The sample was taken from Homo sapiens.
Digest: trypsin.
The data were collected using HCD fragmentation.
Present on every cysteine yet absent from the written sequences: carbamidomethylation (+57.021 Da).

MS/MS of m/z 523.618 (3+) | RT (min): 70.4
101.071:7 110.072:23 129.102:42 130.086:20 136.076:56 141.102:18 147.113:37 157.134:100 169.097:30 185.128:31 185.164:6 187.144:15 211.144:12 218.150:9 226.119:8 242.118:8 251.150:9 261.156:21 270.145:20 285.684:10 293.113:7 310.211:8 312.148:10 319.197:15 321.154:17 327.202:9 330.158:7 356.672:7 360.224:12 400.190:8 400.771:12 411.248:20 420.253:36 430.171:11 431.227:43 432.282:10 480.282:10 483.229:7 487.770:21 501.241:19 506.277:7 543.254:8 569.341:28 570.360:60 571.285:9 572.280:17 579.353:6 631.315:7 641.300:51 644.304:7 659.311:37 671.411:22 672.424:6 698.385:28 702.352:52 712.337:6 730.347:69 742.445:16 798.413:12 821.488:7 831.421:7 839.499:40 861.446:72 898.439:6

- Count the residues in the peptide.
  The peptide is 15 residues long.

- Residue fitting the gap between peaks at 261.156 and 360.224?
  Here the gap is 99.068, a match for valine (V) with its residue mass of 99.068.

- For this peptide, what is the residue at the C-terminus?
  K = lysine.

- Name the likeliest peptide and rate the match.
  RDQTASAPATPLVNK (99%)

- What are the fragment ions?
  147.113 -> y1; 261.156 -> y2; 360.224 -> y3; 570.360 -> y5; 285.684 -> y5++; 671.411 -> y6; 742.445 -> y7; 839.499 -> y8; 420.253 -> y8++; 400.190 -> b3; 501.241 -> b4; 572.280 -> b5; 659.311 -> b6; 330.158 -> b6++; 730.347 -> b7; 898.439 -> b9; 129.102 -> y1-H2O; 130.086 -> y1-NH3; 327.202 -> y6-H2O++; 821.488 -> y8-H2O; 411.248 -> y8-H2O++; 483.229 -> b4-H2O; 242.118 -> b4-H2O++; 641.300 -> b6-H2O; 321.154 -> b6-H2O++; 712.337 -> b7-H2O; 356.672 -> b7-H2O++; 631.315 -> a6; 702.352 -> a7; 141.102 -> internal-AP-CO; 169.097 -> internal-AP; 211.144 -> internal-PL; 270.145 -> internal-PAT; 310.211 -> internal-PLV; 480.282 -> internal-PATPL; 579.353 -> internal-PATPLV; 101.071 -> imm. Q